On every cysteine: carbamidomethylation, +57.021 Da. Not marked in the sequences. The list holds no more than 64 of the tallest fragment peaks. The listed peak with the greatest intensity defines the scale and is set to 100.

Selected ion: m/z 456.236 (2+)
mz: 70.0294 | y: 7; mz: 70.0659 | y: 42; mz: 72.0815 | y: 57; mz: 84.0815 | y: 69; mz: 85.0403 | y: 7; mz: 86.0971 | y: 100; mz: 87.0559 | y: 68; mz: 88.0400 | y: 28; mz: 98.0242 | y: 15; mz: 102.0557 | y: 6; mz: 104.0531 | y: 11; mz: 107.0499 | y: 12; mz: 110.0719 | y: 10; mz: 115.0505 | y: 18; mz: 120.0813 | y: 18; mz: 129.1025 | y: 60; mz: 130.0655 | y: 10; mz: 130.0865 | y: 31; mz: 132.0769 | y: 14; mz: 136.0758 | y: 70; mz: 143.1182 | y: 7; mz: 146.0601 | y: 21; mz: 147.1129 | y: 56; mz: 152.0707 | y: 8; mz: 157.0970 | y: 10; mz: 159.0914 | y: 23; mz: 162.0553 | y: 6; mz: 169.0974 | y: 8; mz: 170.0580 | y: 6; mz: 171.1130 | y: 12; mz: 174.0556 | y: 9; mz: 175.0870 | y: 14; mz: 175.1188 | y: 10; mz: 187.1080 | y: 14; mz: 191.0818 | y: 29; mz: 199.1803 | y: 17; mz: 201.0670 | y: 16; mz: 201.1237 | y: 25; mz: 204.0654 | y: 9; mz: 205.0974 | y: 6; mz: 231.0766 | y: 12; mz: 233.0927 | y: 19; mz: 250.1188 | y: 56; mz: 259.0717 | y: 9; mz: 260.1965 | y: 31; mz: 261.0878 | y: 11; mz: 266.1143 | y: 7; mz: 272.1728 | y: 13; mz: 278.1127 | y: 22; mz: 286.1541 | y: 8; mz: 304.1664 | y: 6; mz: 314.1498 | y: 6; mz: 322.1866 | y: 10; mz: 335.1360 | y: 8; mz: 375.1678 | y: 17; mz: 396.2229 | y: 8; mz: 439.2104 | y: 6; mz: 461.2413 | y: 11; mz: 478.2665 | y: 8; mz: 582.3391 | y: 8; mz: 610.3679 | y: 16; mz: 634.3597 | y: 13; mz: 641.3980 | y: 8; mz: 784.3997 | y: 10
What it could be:
- NYGVW(diox)LK (prob. 0.90)
Modified residues: dioxidation on W5
Chemical formula: C43H62N10O12
Intensity explained: 56%
Bond coverage: 5 of 6
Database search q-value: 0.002
Measured neutral mass: 910.457 Da
Order not fixed by the main ion series: N1-Y2
Peak assignments: 147.1129 (y1), 260.1965 (y2), 478.2665 (y3), 634.3597 (y5), 278.1127 (b2), 335.1360 (b3), 129.1025 (y1-H2O), 130.0865 (y1-NH3), 461.2413 (y3-NH3), 261.0878 (b2-NH3), 87.0559 (a1), 250.1188 (a2), 157.0970 (int(GV)), 375.1678 (int(GVW(diox))), 72.0815 (V immonium), 84.0815 (K-NH3 immonium), 86.0971 (L/I immonium), 136.0758 (Y immonium), 159.0914 (W immonium)

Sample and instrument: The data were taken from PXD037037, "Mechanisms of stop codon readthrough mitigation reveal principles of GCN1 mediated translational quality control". Species listed for the study: Caenorhabditis elegans and Homo sapiens. Protease for the digest: trypsin. Mass spectrometer: Q Exactive HF. Fragmentation method: HCD.